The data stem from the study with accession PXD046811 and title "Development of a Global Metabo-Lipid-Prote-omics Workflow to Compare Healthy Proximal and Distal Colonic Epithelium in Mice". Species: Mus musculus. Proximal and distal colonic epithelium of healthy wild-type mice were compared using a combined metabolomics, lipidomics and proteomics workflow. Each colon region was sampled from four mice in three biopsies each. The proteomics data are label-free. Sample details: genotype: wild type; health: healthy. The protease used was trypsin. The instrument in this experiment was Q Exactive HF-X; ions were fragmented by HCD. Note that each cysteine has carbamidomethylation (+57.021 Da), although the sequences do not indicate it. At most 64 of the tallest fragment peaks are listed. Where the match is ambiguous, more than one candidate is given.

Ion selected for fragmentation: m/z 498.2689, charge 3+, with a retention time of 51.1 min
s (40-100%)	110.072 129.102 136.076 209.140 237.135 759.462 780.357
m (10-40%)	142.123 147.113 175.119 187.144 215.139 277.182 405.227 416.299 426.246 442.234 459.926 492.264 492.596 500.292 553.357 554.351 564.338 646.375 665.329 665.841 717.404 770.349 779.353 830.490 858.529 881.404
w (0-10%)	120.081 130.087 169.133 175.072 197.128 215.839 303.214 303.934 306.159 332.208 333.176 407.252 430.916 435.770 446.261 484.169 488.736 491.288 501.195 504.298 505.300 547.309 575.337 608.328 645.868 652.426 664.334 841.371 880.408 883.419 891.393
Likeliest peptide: DSYKEFAVHLKR
Conf.: very high
Other possibilities: none
Modifications: none | Molecular formula: C68H105N19O19 | Theoretical neutral mass: 1491.7834 Da | Backbone bonds with an ion: 10 of 11 | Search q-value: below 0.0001 | Protein: Mucin-2 (Muc2, Q80Z19) | Position in protein: 66-77 | Protein's organism: Mus musculus | Neutral mass: 1491.785 Da | Order not shown by the fragments: F6-A7
Peak labels:
- 136.076: imm. Y
- 110.072: imm. H
- 277.182: y4 2+
- 175.119: y1
- 553.357: y4
- 564.338: y9 2+
- 416.299: y3
- 492.596: precursor-NH3 3+
- 459.926: y11 3+
- 500.292: y8 2+
- 492.264: precursor-H2O 3+
- 175.072: a2
- 435.770: y7 2+
- 430.916: y10 3+
- 491.288: y8-H2O 2+
- 303.214: y2
- 841.371: b7
- 120.081: imm. F
- 652.426: y5
- 645.868: y10 2+
Likely co-fragmented peptide: HVLVTLGEK/2 at m/z 498.30, with y1 147.113, b2 237.135, y3 333.176, y4 446.261, y5 547.309, y6 646.375, y7 759.462, y8 858.529